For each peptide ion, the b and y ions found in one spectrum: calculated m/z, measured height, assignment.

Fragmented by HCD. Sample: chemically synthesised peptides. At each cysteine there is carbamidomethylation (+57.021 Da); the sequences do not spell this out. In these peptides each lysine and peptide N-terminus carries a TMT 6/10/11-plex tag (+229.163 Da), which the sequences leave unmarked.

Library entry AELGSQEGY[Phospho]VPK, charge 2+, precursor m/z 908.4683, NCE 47
> 301.207 / 0.60 = b1
> 376.276 / 0.32 = y1
> 430.250 / 1.00 = b2
> 473.328 / 0.89 = y2
> 543.334 / 0.28 = b3
> 572.397 / 0.05 = y3
> 600.355 / 0.25 = b4
> 637.305 / 0.04 = y9²⁺
> 687.387 / 0.14 = b5
> 815.446 / 0.09 = b6
> 872.448 / 0.01 = y5
> 944.489 / 0.10 = b7
> 1001.491 / 0.12 = y6

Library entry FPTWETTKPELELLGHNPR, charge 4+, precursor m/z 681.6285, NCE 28
> 262.140 / 0.13 = y4²⁺
> 272.172 / 0.10 = y2
> 290.651 / 0.19 = y5²⁺
> 347.193 / 0.19 = y6²⁺
> 377.239 / 0.12 = b1
> 386.215 / 0.12 = y3
> 403.735 / 0.18 = y7²⁺
> 468.257 / 0.06 = y8²⁺
> 523.274 / 0.19 = y4
> 524.799 / 0.06 = y9²⁺
> 575.339 / 0.25 = b3
> 578.335 / 0.03 = y13³⁺
> 580.295 / 0.84 = y5
> 612.018 / 0.09 = y14³⁺
> 637.846 / 0.19 = y11²⁺
> 655.032 / 0.04 = y15³⁺
> 693.379 / 0.40 = y6
> 717.058 / 0.03 = y16³⁺
> 725.411 / 1.00 = b8²⁺
> 761.418 / 0.18 = b4
> 780.100 / 0.03 = b16³⁺
> 783.092 / 0.03 = y18³⁺
> 806.463 / 0.12 = y7
> 816.475 / 0.07 = y12²⁺
> 818.114 / 0.06 = b17³⁺
> 838.458 / 0.09 = b10²⁺
> 866.999 / 0.09 = y13²⁺
> 890.461 / 0.10 = b5
> 895.000 / 0.06 = b11²⁺
> 917.523 / 0.15 = y14²⁺
> 935.506 / 0.06 = y8
> 959.522 / 0.39 = b12²⁺
> 982.044 / 0.06 = y15²⁺
> 1016.064 / 0.25 = b13²⁺
> 1048.590 / 0.03 = y9
> 1072.606 / 0.04 = b14²⁺
> 1101.117 / 0.06 = b15²⁺
> 1274.685 / 0.15 = y11

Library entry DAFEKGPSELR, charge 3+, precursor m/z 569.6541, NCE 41
> 175.119 / 0.78 = y1
> 288.203 / 1.00 = y2
> 345.197 / 0.41 = b1
> 416.234 / 0.28 = b2
> 417.246 / 0.06 = y3
> 504.278 / 0.02 = y4
> 508.309 / 0.13 = y7²⁺
> 525.305 / 0.25 = b5²⁺
> 553.816 / 0.36 = b6²⁺
> 563.303 / 0.22 = b3
> 572.830 / 0.04 = y8²⁺
> 601.330 / 0.10 = y5
> 602.342 / 0.06 = b7²⁺
> 645.858 / 0.24 = b8²⁺
> 646.364 / 0.19 = y9²⁺
> 658.352 / 0.21 = y6
> 681.883 / 0.32 = y10²⁺
> 692.345 / 0.24 = b4
> 710.380 / 0.47 = b9²⁺
> 766.922 / 0.17 = b10²⁺
> 1015.610 / 0.02 = y7
> 1144.652 / 0.02 = y8

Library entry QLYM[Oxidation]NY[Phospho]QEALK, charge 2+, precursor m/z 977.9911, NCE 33
> 358.229 / 1.00 = b1
> 376.276 / 0.99 = y1
> 471.313 / 0.71 = b2
> 489.360 / 0.35 = y2
> 560.397 / 0.40 = y3
> 634.376 / 0.52 = b3
> 689.440 / 0.17 = y4
> 781.412 / 0.08 = b4
> 817.498 / 0.13 = y5
> 895.455 / 0.09 = b5
> 1060.528 / 0.08 = y6
> 1138.484 / 0.05 = b6
> 1174.571 / 0.11 = y7
> 1321.606 / 0.05 = y8
> 1395.585 / 0.05 = b8
> 1466.622 / 0.03 = b9
> 1484.669 / 0.05 = y9
> 1579.707 / 0.06 = b10

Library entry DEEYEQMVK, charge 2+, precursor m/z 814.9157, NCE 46
> 345.197 / 0.88 = b1
> 376.276 / 0.45 = y1
> 474.240 / 0.68 = b2
> 475.344 / 0.17 = y2
> 603.282 / 1.00 = b3
> 606.385 / 0.10 = y3
> 734.443 / 0.04 = y4
> 766.346 / 0.39 = b4
> 863.486 / 0.02 = y5
> 895.388 / 0.43 = b5
> 1023.447 / 0.23 = b6
> 1026.549 / 0.01 = y6
> 1154.487 / 0.03 = b7

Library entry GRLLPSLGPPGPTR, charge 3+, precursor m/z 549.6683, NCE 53
> 175.119 / 0.67 = y1
> 187.113 / 0.01 = y3²⁺
> 222.150 / 1.00 = b2²⁺
> 264.150 / 0.06 = y5²⁺
> 276.167 / 0.03 = y2
> 278.692 / 0.11 = b3²⁺
> 287.192 / 0.23 = b1
> 312.677 / 0.03 = y6²⁺
> 335.234 / 0.14 = b4²⁺
> 373.219 / 0.12 = y3
> 383.760 / 0.09 = b5²⁺
> 427.276 / 0.51 = b6²⁺
> 430.241 / 0.26 = y4
> 443.293 / 0.18 = b2
> 483.819 / 0.11 = b7²⁺
> 512.329 / 0.38 = b8²⁺
> 527.294 / 0.58 = y5
> 556.377 / 0.05 = b3
> 560.856 / 0.04 = b9²⁺
> 624.346 / 0.09 = y6
> 669.461 / 0.05 = b4
> 681.368 / 0.14 = y7
> 794.452 / 0.03 = y8
> 853.546 / 0.06 = b6
> 881.484 / 0.05 = y9
> 966.630 / 0.01 = b7
> 978.537 / 0.06 = y10
> 1023.651 / 0.05 = b8

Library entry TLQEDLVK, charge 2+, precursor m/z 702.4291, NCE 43
> 331.218 / 1.00 = b1
> 376.276 / 0.98 = y1
> 444.302 / 0.47 = b2
> 475.344 / 0.32 = y2
> 572.361 / 0.35 = b3
> 588.428 / 0.41 = y3
> 701.403 / 0.18 = b4
> 703.455 / 0.19 = y4
> 816.430 / 0.87 = b5
> 832.498 / 0.09 = y5
> 929.514 / 0.19 = b6
> 960.556 / 0.06 = y6
> 1028.583 / 0.06 = b7
> 1073.640 / 0.04 = y7